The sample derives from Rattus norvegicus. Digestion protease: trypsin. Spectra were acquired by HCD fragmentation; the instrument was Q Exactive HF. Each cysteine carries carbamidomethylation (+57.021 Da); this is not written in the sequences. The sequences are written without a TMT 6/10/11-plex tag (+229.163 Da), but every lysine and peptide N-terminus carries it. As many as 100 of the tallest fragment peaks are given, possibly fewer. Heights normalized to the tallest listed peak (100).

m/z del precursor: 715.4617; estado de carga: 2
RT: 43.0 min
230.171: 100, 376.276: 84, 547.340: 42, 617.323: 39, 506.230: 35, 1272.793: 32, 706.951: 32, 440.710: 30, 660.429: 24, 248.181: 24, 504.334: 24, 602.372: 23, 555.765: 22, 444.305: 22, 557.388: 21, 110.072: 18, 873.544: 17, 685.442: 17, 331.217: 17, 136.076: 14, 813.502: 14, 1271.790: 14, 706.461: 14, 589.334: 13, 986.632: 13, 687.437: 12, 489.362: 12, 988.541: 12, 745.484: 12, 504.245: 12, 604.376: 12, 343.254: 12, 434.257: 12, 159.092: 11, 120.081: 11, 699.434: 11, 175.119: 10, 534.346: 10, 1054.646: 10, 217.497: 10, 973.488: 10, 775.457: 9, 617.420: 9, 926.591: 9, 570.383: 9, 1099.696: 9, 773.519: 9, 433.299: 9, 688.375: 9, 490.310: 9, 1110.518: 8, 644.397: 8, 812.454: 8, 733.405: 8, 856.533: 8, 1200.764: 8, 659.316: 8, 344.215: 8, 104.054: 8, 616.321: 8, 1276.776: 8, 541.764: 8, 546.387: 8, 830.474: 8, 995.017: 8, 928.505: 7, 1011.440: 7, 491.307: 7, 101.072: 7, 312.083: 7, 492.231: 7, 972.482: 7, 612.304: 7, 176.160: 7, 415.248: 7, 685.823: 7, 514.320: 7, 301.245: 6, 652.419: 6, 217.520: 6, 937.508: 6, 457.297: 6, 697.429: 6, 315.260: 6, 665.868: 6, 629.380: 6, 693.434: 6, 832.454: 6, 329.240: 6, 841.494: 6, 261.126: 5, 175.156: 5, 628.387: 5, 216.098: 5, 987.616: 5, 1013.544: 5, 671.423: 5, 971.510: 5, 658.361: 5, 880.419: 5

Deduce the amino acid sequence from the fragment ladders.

The precursor appears at m/z 715.4617 with charge 2+; its neutral mass is 1428.909 Da.

With water plus a proton (19.018) as the starting point, the y ladder from the C-terminus reads:
y1 376.276: +357.258 = K(+229.16)
y2 504.334: +128.058 = Q
y3 617.420: +113.086 = L/I
y4 745.484: +128.064 = Q
y5 873.544: +128.060 = Q
y6 986.632: +113.088 = L/I
What is left from the last y ion to MH+: 443.28 = possibly L/I + T, after taking off the terminal +229.16 (order not shown)

Stepping through the b ions from the N-terminus, beginning from a proton (1.007):
b1 331.217: +330.210 = T with the terminal +229.16
b2 444.305: +113.088 = L/I
b3 557.388: +113.083 = L/I
b4 685.442: +128.054 = Q
b5 813.502: +128.060 = Q
b6 926.591: +113.089 = L/I
b7 1054.646: +128.055 = Q
Remainder from the last b ion to MH+ minus water: 357.26 = K(+229.16)

The peptide matched here is TLLQQLQK; its mass is calculated as 1428.907 Da. The mass differences alone cannot distinguish L from I.

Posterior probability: 99%
Fragment matches: 230.171 intact tag; 376.276 y1; 706.951 precursor-NH3^2; 504.334 y2; 444.305 b2; 557.388 b3; 873.544 y5; 685.442 b4; 331.217 b1; 813.502 b5; 706.461 precursor-H2O^2; 986.632 y6; 745.484 y4; 1054.646 b7; 617.420 y3; 926.591 b6; 1099.696 y7; 101.072 immonium Q